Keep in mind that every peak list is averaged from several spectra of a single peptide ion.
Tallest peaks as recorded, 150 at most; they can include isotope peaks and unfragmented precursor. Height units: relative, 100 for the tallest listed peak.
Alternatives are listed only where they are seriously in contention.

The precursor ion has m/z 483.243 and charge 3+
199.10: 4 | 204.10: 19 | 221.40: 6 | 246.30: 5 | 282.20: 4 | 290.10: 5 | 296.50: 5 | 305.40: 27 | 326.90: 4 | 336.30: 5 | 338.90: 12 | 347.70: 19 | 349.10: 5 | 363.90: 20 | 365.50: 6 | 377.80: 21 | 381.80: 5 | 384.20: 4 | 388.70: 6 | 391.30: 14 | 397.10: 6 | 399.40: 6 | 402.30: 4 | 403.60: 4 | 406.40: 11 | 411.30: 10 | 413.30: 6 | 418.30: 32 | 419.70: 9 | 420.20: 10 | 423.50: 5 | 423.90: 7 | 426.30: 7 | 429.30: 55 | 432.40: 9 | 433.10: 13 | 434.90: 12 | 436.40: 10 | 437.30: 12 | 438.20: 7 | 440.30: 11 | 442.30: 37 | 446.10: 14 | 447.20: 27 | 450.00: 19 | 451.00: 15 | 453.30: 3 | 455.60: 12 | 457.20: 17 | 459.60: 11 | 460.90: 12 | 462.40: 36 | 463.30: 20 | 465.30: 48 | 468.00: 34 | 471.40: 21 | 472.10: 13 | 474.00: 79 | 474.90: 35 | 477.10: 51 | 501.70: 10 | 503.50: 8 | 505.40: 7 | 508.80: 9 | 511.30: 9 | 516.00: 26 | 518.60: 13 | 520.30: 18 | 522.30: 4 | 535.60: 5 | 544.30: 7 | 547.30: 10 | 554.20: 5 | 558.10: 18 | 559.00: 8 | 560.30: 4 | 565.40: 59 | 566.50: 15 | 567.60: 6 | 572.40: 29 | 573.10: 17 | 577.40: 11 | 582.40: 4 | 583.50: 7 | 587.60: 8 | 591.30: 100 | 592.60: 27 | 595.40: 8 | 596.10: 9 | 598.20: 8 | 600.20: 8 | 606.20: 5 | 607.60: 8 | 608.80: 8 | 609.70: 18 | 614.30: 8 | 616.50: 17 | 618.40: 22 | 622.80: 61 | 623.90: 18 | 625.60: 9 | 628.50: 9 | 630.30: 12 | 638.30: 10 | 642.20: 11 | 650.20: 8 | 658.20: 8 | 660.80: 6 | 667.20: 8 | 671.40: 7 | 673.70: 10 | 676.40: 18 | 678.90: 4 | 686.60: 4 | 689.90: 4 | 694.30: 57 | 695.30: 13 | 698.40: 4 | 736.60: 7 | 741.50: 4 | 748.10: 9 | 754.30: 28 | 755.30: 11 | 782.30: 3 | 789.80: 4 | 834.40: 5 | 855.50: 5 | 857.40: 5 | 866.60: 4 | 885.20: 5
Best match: KYVEAYEM[Oxidation]ITGK, very high, 99%
Molecular formula: C65H102N14O21S; Bonds covered: 8 of 11; Source protein: Phosphoribosylaminoimidazole-succinocarboxamide synthase (ade7, Q9UUB4); Order not fixed by the main ion series: K1-V3, G11-K12
Assignments:
204.10 → y2
418.30 → y4
565.40 → y5
694.30 → y6
347.70 → y6²⁺
857.40 → y7
429.30 → y7²⁺
391.30 → b3
520.30 → b4
591.30 → b5
754.30 → b6
377.80 → b6²⁺
442.30 → b7²⁺
516.00 → b8²⁺
572.40 → b9²⁺
622.80 → b10²⁺
547.30 → y5-H2O
566.50 → y5 M+1
695.30 → y6 M+1
755.30 → b6 M+1

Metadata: The sample material stems from Schizosaccharomyces pombe. The spectra were recorded with CID fragmentation. The fragment scans are low resolution (about ±0.5 m/z).